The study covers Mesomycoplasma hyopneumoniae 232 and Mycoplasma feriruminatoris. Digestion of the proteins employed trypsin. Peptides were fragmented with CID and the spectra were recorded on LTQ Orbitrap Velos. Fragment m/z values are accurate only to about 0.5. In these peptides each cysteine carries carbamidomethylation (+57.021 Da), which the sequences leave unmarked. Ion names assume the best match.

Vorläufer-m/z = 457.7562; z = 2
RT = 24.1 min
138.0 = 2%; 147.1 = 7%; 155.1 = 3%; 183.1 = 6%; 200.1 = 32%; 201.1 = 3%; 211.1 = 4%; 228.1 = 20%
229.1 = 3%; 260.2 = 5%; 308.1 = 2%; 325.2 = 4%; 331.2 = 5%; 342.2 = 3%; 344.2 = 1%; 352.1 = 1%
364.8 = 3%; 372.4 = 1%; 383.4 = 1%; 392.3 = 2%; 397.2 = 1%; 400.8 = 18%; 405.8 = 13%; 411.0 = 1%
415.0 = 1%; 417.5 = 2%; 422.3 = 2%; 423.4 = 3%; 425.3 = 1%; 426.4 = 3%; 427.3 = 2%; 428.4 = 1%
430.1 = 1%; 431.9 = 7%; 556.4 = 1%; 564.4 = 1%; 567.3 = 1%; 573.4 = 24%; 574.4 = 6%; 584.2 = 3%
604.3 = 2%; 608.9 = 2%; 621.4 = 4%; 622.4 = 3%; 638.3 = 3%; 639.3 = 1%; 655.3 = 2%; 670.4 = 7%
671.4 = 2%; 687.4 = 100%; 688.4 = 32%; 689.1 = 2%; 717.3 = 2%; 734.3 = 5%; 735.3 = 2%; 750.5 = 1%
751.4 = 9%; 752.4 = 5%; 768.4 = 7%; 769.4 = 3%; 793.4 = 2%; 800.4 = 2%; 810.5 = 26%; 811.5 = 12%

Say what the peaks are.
{"y1": 147.1, "y2": 260.2, "y3": 331.2, "y5": 573.4, "y6": 687.4, "y7++": 400.8, "b2": 228.1, "b3": 342.2, "b5": 584.2, "b6": 655.3, "b7": 768.4, "y6-NH3": 670.4, "b2-NH3": 211.1, "b3-NH3": 325.2, "b6-NH3": 638.3, "b7-NH3": 751.4, "a2": 200.1, "y5 isotope": 574.4, "b6-NH3 isotope": 639.3, "y6-NH3 isotope": 671.4, "y6 isotope": 688.4, "b7-NH3 isotope": 752.4, "b7 isotope": 769.4}

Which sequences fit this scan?
NLNNQAIK
Match probability: 99%
Other candidates: none

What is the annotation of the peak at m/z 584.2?
Assignment for m/z 584.2: b5, i.e. the first 5 residues (NLNNQ), charge 1+.

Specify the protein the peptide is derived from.
D-ribose-binding protein mutant (mhp145, Q601Q6, Mesomycoplasma hyopneumoniae), residues 198 to 205.